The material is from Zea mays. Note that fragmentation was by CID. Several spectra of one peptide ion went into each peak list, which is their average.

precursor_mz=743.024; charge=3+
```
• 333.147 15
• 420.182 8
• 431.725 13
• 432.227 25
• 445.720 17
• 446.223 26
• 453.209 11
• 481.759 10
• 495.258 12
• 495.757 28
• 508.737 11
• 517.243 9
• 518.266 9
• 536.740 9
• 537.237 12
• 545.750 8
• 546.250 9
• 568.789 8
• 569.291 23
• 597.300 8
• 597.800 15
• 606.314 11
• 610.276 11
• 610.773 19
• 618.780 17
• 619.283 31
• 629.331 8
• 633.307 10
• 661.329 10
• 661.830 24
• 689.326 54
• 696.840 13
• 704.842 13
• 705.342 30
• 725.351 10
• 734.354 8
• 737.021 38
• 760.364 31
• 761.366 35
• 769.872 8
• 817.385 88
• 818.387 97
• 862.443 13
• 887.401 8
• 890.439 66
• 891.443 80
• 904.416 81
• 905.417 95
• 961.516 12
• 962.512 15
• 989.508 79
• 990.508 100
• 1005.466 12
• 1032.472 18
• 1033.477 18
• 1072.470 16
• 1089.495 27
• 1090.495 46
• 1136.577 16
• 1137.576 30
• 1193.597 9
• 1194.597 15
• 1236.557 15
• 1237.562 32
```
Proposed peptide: IFRPDN(+0.98)FVFGQSGAGN(+0.98)NWAK
Confidence: 85%
Alternative assignments: IFRPDN(+0.98)FVFGQSGAGNN(+0.98)WAK, probability 10%
Too few site-determining ions to place the modification firmly.
Mods: deamidation on N6 and deamidation on N16; Molecular formula: C102H143N27O30; Theoretical neutral mass: 2226.0494 Da; Intensity explained: 63%; Cleavages seen: 11 of 19
Annotation, assuming the first:
```
• 333.147 15 "?"
• 420.182 8 "?"
• 431.725 13 "?"
• 432.227 25 "int(VFGQ)"
• 445.720 17 "?"
• 446.223 26 "b7++"
• 453.209 11 "y9++"
• 481.759 10 "?"
• 495.258 12 "?"
• 495.757 28 "b8++"
• 508.737 11 "y10-NH3++"
• 517.243 9 "y10++"
• 518.266 9 "y4"
• 536.740 9 "y11-H2O++"
• 537.237 12 "y11-NH3++"
• 545.750 8 "y11++"
• 546.250 9 "y11++ 13C"
• 568.789 8 "?"
• 569.291 23 "b9++"
• 597.300 8 "?"
• 597.800 15 "b10++"
• 606.314 11 "?"
• 610.276 11 "y12-H2O++"
• 610.773 19 "y12-NH3++"
• 618.780 17 "?"
• 619.283 31 "y12++"
• 629.331 8 "b5"
• 633.307 10 "y5"
• 661.329 10 "?"
• 661.830 24 "b11++"
• 689.326 54 "?"
• 696.840 13 "b12-NH3++"
• 704.842 13 "?"
• 705.342 30 "b12++"
• 725.351 10 "b13-NH3++"
• 734.354 8 "?"
• 737.021 38 "prec-H2O+++"
• 760.364 31 "b14-H2O++"
• 761.366 35 "y7"
• 769.872 8 "?"
• 817.385 88 "?"
• 818.387 97 "y8"
• 862.443 13 "?"
• 887.401 8 "y9-H2O"
• 890.439 66 "?"
• 891.443 80 "b7"
• 904.416 81 "?"
• 905.417 95 "y9"
• 961.516 12 "?"
• 962.512 15 "a8"
• 989.508 79 "?"
• 990.508 100 "b8"
• 1005.466 12 "b18++"
• 1032.472 18 "b19-NH3++"
• 1033.477 18 "y10"
• 1072.470 16 "y11-H2O"
• 1089.495 27 "?"
• 1090.495 46 "y11"
• 1136.577 16 "?"
• 1137.576 30 "b9"
• 1193.597 9 "?"
• 1194.597 15 "b10"
• 1236.557 15 "?"
• 1237.562 32 "y12"
```